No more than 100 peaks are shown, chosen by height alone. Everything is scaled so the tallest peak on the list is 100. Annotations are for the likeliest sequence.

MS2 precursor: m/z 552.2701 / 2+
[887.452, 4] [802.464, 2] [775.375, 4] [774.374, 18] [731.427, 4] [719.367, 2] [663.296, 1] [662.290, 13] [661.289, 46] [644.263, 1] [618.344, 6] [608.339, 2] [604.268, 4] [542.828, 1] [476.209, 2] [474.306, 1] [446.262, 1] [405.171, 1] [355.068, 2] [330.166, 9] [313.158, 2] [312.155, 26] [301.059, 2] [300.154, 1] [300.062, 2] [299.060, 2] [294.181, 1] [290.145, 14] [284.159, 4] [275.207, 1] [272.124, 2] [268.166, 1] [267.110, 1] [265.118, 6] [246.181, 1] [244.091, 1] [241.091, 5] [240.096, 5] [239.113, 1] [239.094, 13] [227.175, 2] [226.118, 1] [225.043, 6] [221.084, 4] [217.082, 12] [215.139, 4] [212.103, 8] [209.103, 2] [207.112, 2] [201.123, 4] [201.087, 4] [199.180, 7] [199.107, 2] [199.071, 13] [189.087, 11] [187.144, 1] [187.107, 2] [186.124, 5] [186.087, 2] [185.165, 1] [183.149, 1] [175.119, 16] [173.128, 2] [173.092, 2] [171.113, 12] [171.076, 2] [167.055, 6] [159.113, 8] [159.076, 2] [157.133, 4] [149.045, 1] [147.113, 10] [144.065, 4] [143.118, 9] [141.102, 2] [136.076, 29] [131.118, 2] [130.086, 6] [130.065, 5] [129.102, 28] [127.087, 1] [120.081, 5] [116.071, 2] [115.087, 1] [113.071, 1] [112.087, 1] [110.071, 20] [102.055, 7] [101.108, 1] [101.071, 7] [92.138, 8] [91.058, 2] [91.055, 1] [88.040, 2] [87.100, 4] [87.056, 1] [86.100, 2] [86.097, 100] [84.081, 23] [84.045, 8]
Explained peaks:
ion	m/z
imm. L/I	86.097
y6	661.289
b3-H2O	312.155
y7	774.374
y1	175.119
y2	290.145
b2-H2O	199.071
y6 M+1	662.290
int. IG	171.113
b2	217.082
a2	189.087
int. IG-CO	143.118
b3	330.166
imm. Q-NH3	84.045
int. LI-CO	199.180
imm. Q	101.071
int. TL	215.139
y5	604.268
y7 M+1	775.375
imm. L/I M+1	87.100
y8	887.452
y4	476.209
b3-H2O M+1	313.158
int. LI	227.175
a1	88.040
int. GQ	186.087
y6 M+2	663.296
int. TL-CO	187.144
imm. R-NH3	112.087
y3	405.171
y6-NH3	644.263
Candidate sequences: {"DTLIGQADDR": 0.99}
Modifications: none
Mass error: +0.2 ppm
Share of listed intensity explained: 54%
Backbone bonds with an ion: 8 of 9
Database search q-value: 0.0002
Order not fixed by the main ion series: D1-T2

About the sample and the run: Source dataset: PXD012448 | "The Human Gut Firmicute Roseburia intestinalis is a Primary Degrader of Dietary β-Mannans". Sample species: Roseburia intestinalis L1-82. The sample: strain: L1-82; genome: PRJNA30005; medium: YCFA with 0.5% acetylated galactoglucomannan; time: mid-exponential phase. Cleavage enzyme: trypsin. Setup: Q Exactive, HCD.